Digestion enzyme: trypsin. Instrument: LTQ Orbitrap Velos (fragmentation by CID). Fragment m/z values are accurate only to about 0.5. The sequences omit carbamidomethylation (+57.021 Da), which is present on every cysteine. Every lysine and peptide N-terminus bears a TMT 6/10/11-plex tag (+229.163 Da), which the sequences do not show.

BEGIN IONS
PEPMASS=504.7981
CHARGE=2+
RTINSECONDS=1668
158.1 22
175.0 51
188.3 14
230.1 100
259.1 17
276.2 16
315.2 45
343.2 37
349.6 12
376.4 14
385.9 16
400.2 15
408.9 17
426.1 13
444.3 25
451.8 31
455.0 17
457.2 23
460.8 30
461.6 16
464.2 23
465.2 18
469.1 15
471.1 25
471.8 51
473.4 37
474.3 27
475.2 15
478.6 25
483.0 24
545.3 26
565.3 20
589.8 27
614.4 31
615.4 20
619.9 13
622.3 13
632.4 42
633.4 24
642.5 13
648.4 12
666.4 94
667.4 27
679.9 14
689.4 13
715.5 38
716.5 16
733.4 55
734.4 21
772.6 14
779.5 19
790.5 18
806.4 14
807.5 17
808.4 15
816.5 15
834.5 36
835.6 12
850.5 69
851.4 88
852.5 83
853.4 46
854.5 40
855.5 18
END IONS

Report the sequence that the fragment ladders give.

The precursor at m/z 504.7981, charge 2+, has a neutral mass of 1007.582 Da.

The y ions, taken from the C-terminus, build up from water plus a proton (19.018):
y1 175.0: +156.0 = R
y2 276.2: +101.2 = T
y4 464.2: +188.0 = a gap, perhaps G + M, or S + T
y5 565.3: +101.1 = T
y6 666.4: +101.1 = T
Spacing between the final y ion and MH+: 342.2 = L/I with the terminal +229.16

The b series goes from the N-terminus, and its starting value is a proton (1.007):
b1 343.2: +342.2 = L/I with the terminal +229.16
b2 444.3: +101.1 = T
b3 545.3: +101.0 = T
b4 632.4: +87.1 = S
b5 733.4: +101.0 = T
b6 834.5: +101.1 = T
Final b -> MH+ less water: 156.1 = R

Matched to ITTSTTR, 1007.581 Da calc. The masses do not tell L from I, so that choice is not read from the ladders.

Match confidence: almost certain, 99%
Peak annotations: y1-NH3 158.1 | y1 175.0 | y2-NH3 259.1 | y2 276.2 | a1 315.2 | b1 343.2 | b2 444.3 | y4 464.2 | b3 545.3 | y5 565.3 | b4-H2O 614.4 | b4 632.4 | y6 666.4 | y6+i 667.4 | b5-H2O 715.5 | b5-H2O+i 716.5 | b5 733.4 | b5+i 734.4 | b6-H2O 816.5 | b6 834.5 | b6+i 835.6